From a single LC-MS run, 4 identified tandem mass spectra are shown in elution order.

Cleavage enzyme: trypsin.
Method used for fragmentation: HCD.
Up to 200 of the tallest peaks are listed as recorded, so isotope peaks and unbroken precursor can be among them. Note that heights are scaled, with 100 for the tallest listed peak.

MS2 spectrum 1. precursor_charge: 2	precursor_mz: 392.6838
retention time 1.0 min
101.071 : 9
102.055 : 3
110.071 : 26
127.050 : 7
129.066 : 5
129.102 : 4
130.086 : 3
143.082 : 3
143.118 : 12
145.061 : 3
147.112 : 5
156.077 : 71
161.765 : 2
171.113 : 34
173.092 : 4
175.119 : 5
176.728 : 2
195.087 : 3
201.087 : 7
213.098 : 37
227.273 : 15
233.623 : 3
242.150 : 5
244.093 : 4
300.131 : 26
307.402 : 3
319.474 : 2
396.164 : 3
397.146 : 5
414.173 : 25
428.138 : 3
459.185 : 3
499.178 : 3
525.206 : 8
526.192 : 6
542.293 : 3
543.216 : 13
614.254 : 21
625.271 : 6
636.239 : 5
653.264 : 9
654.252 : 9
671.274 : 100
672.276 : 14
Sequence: IGAENSGH
Confidence in the match: 0.99
Alternative assignments: n/a
Mods: none
Explained intensity: 87%
Bonds covered: 7 of 7
Interpreted peaks: y7 (671.274) | y1 (156.077) | y2 (213.098) | b2 (171.113) | H immonium (110.071) | y3 (300.131) | y4 (414.173) | y6 (614.254) | y7 isotope (672.276) | y5 (543.216) | a2 (143.118) | y7-NH3 (654.252) | int. GA-CO (101.071) | y7-H2O (653.264) | y5-H2O (525.206) | int. AE (201.087) | int. SG-H2O (127.050) | y5-NH3 (526.192) | y4-NH3 (397.146) | int. GA (129.066) | b3 (242.150) | int. AE-CO (173.092) | int. EN (244.093) | y4-H2O (396.164) | y2-H2O (195.087) | E immonium (102.055) | int. SG (145.061)

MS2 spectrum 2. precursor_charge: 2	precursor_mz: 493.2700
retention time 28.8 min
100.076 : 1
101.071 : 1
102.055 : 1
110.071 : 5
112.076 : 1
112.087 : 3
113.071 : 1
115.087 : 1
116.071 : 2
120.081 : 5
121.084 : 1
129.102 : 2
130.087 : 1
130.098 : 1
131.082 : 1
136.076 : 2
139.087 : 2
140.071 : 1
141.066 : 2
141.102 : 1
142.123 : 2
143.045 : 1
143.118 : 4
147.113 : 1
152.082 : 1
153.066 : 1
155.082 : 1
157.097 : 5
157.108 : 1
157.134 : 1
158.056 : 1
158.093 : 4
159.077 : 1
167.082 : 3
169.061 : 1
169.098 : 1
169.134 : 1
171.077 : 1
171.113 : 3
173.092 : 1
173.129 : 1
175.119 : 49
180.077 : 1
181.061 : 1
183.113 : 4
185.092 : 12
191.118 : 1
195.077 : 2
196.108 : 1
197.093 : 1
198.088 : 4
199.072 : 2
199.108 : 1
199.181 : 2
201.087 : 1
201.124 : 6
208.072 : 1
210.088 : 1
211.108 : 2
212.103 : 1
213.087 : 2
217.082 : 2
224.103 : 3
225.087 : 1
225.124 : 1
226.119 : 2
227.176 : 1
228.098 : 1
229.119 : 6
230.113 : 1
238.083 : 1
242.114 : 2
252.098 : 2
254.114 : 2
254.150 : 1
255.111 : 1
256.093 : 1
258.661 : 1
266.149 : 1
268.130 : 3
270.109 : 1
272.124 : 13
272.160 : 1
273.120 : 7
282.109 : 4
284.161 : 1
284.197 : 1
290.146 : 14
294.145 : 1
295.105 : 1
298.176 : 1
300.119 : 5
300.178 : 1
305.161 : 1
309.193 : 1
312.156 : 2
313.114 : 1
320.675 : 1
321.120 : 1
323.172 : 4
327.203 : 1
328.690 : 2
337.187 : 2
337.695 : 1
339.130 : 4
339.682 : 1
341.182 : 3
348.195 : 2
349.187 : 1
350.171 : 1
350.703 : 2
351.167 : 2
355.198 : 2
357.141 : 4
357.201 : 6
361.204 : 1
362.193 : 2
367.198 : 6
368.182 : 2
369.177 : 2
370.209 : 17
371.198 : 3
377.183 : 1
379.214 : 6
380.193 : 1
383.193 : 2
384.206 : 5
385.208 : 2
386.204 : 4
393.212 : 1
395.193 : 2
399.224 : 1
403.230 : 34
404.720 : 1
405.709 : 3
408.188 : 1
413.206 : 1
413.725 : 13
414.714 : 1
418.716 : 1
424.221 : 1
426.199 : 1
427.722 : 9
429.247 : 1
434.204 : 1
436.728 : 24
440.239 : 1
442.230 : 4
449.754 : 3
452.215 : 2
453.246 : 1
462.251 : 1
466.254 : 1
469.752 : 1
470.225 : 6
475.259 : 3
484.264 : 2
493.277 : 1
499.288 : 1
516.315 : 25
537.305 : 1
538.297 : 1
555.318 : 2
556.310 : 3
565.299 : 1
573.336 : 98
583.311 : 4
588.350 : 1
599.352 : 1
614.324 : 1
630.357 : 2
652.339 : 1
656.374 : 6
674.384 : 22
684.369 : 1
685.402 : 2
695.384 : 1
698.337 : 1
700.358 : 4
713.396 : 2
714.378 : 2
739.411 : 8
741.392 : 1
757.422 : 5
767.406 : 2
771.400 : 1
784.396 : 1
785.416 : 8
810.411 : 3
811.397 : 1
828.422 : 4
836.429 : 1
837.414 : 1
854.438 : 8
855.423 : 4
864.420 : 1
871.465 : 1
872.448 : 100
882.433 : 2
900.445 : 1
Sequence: LDT[Dehydrated]TGLIDR
Confidence in the match: 0.90
Alternative assignments: n/a
Mods: dehydration on T3
Explained intensity: 71%
Bonds covered: 8 of 8
Interpreted peaks: y8 (872.448) | y5 (573.336) | y1 (175.119) | y3 (403.230) | y4 (516.315) | y8 2+ (436.728) | y6 (674.384) | y7-H2O 2+ (370.209) | y2 (290.146) | int. T[Dehydrated]T (185.092) | y8-H2O 2+ (427.722) | y7-H2O (739.411) | y8-H2O (854.438) | y2-NH3 (273.120) | y7 2+ (379.214) | b5 (470.225) | a2 (201.124) | b2 (229.119) | y6-H2O (656.374) | int. DT[Dehydrated]T (300.119) | y7 (757.422) | int. T[Dehydrated]T-CO (157.097) | a5 (442.230) | int. GL-CO (143.118) | y3-NH3 (386.204) | b6 (583.311) | y1-NH3 (158.093) | int. DT[Dehydrated]T-H2O (282.109) | int. DT[Dehydrated]TG (357.141) | y8-NH3 (855.423) | int. T[Dehydrated]TG-H2O (224.103) | int. GL (171.113) | int. T[Dehydrated]T-H2O (167.082) | R-NH3 immonium (112.087) | y5-NH3 (556.310) | a4 (385.208) | a6 (555.318) | int. T[Dehydrated]TG (242.114) | b2-H2O (211.108) | y6-H2O 2+ (328.690) | b5-H2O (452.215) | b4-H2O (395.193) | int. T[Dehydrated]TGL (355.198) | int. DT[Dehydrated] (199.072) | p-H2O 2+ (484.264) | int. LI-CO (199.181) | b3 (312.156) | int. TG-H2O (141.066) | b6-H2O (565.299) | b3-H2O (294.145) | int. TG (159.077) | int. TGL (272.160) | y6 2+ (337.695) | y4 2+ (258.661) | int. DT[Dehydrated]-CO (171.077) | y1-H2O (157.108) | int. TG-CO (131.082) | b4 (413.206) | int. TGL-H2O (254.150) | int. DT[Dehydrated]-H2O (181.061) | int. GLI (284.197) | int. GLID (399.224) | y4-NH3 (499.288) | a3 (284.161) | int. LI (227.176)

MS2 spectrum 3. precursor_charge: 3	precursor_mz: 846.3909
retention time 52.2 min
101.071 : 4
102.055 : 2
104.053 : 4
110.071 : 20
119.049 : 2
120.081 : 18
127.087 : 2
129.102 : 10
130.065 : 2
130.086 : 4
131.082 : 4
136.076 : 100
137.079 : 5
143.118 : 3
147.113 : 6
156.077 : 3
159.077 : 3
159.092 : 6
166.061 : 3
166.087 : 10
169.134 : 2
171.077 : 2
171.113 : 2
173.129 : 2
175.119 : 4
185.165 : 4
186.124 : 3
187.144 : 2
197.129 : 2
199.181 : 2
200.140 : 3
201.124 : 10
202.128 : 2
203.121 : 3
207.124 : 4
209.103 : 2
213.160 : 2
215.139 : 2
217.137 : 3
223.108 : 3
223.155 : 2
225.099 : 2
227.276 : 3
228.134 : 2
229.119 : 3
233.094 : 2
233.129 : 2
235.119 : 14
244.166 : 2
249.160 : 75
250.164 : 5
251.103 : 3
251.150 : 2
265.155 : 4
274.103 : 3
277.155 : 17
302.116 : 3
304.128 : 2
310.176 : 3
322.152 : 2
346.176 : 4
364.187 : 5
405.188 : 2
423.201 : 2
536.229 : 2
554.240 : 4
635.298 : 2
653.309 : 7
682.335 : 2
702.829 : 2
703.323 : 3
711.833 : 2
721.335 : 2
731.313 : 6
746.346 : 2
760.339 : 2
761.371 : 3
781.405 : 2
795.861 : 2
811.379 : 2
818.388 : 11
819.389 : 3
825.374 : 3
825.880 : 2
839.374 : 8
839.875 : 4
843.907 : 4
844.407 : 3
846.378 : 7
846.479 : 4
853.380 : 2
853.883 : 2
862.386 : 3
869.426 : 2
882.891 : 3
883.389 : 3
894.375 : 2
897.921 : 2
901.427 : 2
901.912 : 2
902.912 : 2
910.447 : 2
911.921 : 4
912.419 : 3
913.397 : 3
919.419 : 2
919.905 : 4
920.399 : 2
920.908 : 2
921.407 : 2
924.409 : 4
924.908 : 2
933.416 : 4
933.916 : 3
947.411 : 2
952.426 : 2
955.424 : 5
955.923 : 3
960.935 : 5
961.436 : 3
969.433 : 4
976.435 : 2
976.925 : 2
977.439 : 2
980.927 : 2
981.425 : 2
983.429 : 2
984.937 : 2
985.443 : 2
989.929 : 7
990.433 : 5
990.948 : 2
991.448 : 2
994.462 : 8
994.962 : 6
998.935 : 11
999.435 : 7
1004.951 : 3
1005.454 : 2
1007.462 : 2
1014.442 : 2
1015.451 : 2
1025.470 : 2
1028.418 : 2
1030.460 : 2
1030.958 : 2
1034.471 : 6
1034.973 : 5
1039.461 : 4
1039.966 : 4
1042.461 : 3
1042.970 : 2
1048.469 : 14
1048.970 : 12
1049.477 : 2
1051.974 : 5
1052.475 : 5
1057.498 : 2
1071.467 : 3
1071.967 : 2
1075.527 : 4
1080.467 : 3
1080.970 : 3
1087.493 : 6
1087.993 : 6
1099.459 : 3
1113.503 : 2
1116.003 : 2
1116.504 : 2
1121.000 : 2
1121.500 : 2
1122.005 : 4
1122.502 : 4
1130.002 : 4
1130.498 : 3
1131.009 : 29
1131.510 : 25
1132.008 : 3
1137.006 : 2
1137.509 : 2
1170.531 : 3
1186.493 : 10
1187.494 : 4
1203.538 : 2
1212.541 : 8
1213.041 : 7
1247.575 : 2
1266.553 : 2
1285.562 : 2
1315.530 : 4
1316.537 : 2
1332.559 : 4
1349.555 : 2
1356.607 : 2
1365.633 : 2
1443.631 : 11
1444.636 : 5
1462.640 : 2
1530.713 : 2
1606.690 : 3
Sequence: LYSADWDRPWGDEKPHSTMVF
Confidence in the match: 0.99
Alternative assignments: n/a
Mods: none
Explained intensity: 52%
Bonds covered: 14 of 20
Interpreted peaks: Y immonium (136.076) | a2 (249.160) | y19 2+ (1131.009) | y19 2+ isotope (1131.510) | H immonium (110.071) | F immonium (120.081) | b2 (277.155) | int. PH (235.119) | y7 (818.388) | y1 (166.087) | y20 2+ (1212.541) | y16 2+ (994.462) | y20 2+ isotope (1213.041) | int. PHSTMV (653.309) | W immonium (159.092) | y18 2+ isotope (1087.993) | y16 2+ isotope (994.962) | y18 2+ (1087.493) | a2 isotope (250.164) | b3 (364.187) | Y immonium isotope (137.079) | y17 2+ isotope (1052.475) | y17 2+ (1051.974) | y19-H2O 2+ (1122.005) | b3-H2O (346.176) | int. PH-CO (207.124) | int. PHSTM (554.240) | y14 2+ (843.907) | y19-H2O 2+ isotope (1122.502) | y2 (265.155) | M immonium (104.053) | int. SA-CO (131.082) | y9 (1075.527) | int. YS (251.103) | y7 isotope (819.389) | int. YS-CO (223.108) | int. DW (302.116) | int. SA (159.077) | y14 2+ isotope (844.407) | y19 2+ 2nd isotope (1132.008) | int. SAD (274.103) | y6-H2O (703.323) | int. HS (225.099) | b19 2+ isotope (1137.509) | y13 (1530.713) | int. TM (233.094) | b19 2+ (1137.006) | b8 (1007.462) | int. PHS (322.152) | b12 (1462.640) | y6 (721.335) | E immonium (102.055) | int. PHST (423.201) | y15 2+ (901.427) | y11 (1247.575) | y20-H2O 2+ (1203.538)

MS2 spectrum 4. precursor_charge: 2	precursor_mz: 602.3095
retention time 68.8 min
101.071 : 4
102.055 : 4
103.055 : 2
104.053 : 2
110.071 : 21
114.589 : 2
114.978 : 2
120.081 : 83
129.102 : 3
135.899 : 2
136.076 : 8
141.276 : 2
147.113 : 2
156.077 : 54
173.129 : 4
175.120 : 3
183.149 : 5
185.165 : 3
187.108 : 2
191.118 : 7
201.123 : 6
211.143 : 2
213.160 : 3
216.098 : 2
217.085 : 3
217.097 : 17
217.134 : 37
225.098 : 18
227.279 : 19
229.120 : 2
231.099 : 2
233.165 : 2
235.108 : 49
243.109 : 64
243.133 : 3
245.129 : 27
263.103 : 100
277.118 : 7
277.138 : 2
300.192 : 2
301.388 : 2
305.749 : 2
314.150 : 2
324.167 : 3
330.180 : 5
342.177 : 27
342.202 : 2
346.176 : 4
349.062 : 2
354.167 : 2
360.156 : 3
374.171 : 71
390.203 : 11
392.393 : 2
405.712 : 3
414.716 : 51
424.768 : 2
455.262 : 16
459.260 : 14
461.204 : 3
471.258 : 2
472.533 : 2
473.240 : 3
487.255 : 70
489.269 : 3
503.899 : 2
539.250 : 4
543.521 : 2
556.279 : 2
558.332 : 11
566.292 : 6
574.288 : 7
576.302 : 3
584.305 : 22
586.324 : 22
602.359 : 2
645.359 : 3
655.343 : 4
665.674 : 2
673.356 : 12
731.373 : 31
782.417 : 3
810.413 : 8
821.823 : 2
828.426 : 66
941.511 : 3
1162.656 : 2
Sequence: FDIPFELVSH
Confidence in the match: 0.99
Alternative assignments: n/a
Mods: none
Explained intensity: 84%
Bonds covered: 8 of 9
Interpreted peaks: b2 (263.103) | F immonium (120.081) | int. PFE (374.171) | int. IPFE (487.255) | y7 (828.426) | y2 (243.109) | y1 (156.077) | y7 2+ (414.716) | a2 (235.108) | int. PF-CO (217.134) | y6 (731.373) | int. PF (245.129) | y3 (342.177) | int. PFELV (586.324) | y5 (584.305) | H immonium (110.071) | y2-H2O (225.098) | y4 (455.262) | int. PFELVS (673.356) | int. FEL (390.203) | y7-H2O (810.413) | int. FE (277.118) | y5-H2O (566.292) | int. DI-CO (201.123) | int. IP-CO (183.149) | E immonium (102.055) | y8 (941.511) | int. EL (243.133) | y7-H2O 2+ (405.712) | int. LV (213.160) | int. FELV (489.269) | b4 (473.240) | y3-H2O (324.167) | int. LV-CO (185.165) | int. ELV (342.202) | int. VS (187.108) | int. LVS (300.192) | int. DI (229.120) | y8 2+ (471.258) | int. IP (211.143)